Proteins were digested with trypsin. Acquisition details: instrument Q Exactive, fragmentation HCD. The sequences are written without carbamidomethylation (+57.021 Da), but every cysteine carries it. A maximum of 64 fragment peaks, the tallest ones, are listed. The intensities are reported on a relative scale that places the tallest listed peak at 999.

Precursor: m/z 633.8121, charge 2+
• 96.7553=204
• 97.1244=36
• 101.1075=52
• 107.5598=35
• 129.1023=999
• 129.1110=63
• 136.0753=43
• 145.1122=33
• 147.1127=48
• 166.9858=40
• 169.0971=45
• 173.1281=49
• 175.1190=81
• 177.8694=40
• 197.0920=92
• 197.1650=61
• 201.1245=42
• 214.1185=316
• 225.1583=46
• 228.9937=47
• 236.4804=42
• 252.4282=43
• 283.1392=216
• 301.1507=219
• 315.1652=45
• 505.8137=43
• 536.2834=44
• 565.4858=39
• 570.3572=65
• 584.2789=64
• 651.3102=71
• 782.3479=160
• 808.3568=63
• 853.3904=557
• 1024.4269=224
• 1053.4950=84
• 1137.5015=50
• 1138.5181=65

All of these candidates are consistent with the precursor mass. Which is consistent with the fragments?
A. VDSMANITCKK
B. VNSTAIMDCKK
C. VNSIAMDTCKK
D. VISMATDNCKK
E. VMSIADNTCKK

VNSIAMDTCKK, listed as C. The number of matched b and y ions is 3 for A, 5 for B, 8 for C, 2 for D and 3 for E.

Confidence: firm, 99%
Assigned peaks:
y1+ 147.1127
y4+ 536.2834
y5+ 651.3102
y6+ 782.3479
y7+ 853.3904
y10++ 584.2789
b2+ 214.1185
b3+ 301.1507
y1-H2O+ 129.1023
b2-NH3+ 197.0920
b3-H2O+ 283.1392
int. SI-CO 173.1281
int. SI 201.1245
int. NSI 315.1652
imm(K) 101.1075